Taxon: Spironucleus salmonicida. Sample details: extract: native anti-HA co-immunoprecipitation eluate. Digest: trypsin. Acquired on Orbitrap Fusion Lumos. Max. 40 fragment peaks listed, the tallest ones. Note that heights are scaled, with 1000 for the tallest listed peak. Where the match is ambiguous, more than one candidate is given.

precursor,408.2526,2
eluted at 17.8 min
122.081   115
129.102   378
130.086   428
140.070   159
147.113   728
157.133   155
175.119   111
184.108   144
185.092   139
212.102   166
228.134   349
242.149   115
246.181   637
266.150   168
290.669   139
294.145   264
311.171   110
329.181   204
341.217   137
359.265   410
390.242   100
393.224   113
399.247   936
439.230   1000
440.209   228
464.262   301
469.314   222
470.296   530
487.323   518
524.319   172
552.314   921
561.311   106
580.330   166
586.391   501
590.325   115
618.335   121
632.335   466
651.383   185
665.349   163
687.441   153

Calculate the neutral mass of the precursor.
Take the m/z, subtract 1.00728, multiply what remains by 2, and you get 814.491 Da.

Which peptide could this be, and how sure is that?
QTVQIVK
ID confidence: almost certain

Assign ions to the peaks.
y1+ 147.11, y2+ 246.18, y3+ 359.27, y4+ 487.32, y5+ 586.39, y6+ 687.44, b3+ 329.18, y1-H2O+ 129.10, y1-NH3+ 130.09, y4-H2O+ 469.31, y4-NH3+ 470.30, b2-H2O+ 212.10, b3-H2O+ 311.17, b4-H2O+ 439.23, b4-NH3+ 440.21, b5-H2O+ 552.31, b6-H2O+ 651.38, p-H2O++ 399.25, internal VQ 228.13, internal QI 242.15, internal VQI 341.22
Likely also present: AHRGSVGPAAFR, charge 3, m/z 409.22; its peaks: y1+ 175.12, y3+ 393.22, y4+ 464.26, y5+ 561.31, y6+ 618.34, b7+ 665.35